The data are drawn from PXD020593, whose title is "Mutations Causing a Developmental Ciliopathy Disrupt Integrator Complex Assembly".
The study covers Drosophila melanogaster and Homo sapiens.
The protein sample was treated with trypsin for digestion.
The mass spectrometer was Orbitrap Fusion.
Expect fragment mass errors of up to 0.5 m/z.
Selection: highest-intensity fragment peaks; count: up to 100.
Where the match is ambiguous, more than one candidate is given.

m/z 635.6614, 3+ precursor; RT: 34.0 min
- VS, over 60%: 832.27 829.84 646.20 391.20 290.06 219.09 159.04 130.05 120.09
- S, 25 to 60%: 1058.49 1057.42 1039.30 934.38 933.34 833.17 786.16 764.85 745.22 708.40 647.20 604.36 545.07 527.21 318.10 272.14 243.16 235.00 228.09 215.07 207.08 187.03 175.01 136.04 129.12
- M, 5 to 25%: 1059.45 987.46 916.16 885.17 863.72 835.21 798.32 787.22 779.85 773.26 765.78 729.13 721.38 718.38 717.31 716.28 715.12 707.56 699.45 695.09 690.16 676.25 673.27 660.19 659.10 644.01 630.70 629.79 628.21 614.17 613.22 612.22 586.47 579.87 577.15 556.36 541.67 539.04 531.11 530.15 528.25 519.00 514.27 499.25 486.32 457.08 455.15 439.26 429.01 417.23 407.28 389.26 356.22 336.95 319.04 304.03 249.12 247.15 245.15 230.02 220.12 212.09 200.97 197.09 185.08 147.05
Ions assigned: 832.27 (y7), 646.20 (y5), 159.04 (Imm-W), 290.06 (a2), 318.10 (b2), 933.34 (y8), 175.01 (y1), 934.38 (y8 iso1), 647.20 (y5 iso1), 745.22 (y6), 833.17 (y7 iso1), 545.07 (b5 or y4), 628.21 (y5-H2O), 304.03 (y2)
Peptide: MWIGGLGAWTSVTQLER (prob. 99%)
PTMs: none
Molecular formula: C86H133N23O24S
Calculated mass: 1903.9615 Da
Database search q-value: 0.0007
From protein: RNA-binding protein spenito (nito, Q7KMJ6)
Protein positions: 397-413